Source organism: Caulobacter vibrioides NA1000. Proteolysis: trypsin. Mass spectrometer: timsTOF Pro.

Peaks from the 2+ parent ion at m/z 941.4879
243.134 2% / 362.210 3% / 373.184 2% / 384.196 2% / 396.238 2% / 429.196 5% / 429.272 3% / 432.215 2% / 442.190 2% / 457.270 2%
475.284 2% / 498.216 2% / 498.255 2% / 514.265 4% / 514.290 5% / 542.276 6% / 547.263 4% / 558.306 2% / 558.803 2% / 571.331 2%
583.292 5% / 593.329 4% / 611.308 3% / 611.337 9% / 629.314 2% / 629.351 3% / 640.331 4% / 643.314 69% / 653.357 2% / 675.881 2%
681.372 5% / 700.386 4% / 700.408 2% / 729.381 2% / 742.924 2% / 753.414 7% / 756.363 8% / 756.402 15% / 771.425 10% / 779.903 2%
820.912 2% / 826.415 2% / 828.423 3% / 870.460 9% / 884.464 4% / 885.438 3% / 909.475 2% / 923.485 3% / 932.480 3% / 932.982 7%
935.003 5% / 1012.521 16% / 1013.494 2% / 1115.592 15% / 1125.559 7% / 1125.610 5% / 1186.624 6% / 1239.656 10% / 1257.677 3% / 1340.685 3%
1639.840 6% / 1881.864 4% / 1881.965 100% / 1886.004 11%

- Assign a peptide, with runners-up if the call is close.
  1) LEEGLSQLAGQIPGGDAAR: near certain

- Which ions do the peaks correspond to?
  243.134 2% b(2) / 362.210 3% ? / 373.184 2% ? / 384.196 2% ? / 396.238 2% ? / 429.196 5% b(4) / 429.272 3% ? / 432.215 2% y(4) / 442.190 2% ? / 457.270 2% ?
475.284 2% ? / 498.216 2% ? / 498.255 2% y(11)-17^2+ / 514.265 4% ? / 514.290 5% a(5) / 542.276 6% b(5) / 547.263 4% ? / 558.306 2% ? / 558.803 2% ? / 571.331 2% ?
583.292 5% ? / 593.329 4% ? / 611.308 3% b(6)-18 / 611.337 9% ? / 629.314 2% b(6) / 629.351 3% ? / 640.331 4% ? / 643.314 69% y(7) / 653.357 2% ? / 675.881 2% ?
681.372 5% ? / 700.386 4% ? / 700.408 2% ? / 729.381 2% ? / 742.924 2% ? / 753.414 7% ? / 756.363 8% ? / 756.402 15% y(8) / 771.425 10% ? / 779.903 2% ?
820.912 2% ? / 826.415 2% ? / 828.423 3% ? / 870.460 9% b(8) / 884.464 4% y(9) / 885.438 3% ? / 909.475 2% ? / 923.485 3% b(9)-18 / 932.480 3% prec-18^2+ / 932.982 7% prec-17^2+
935.003 5% ? / 1012.521 16% y(11) / 1013.494 2% ? / 1115.592 15% ? / 1125.559 7% ? / 1125.610 5% y(12) / 1186.624 6% ? / 1239.656 10% b(12) / 1257.677 3% ? / 1340.685 3% y(14)
1639.840 6% y(17) / 1881.864 4% ? / 1881.965 100% prec / 1886.004 11% ?

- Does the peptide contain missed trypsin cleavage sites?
  No missed sites.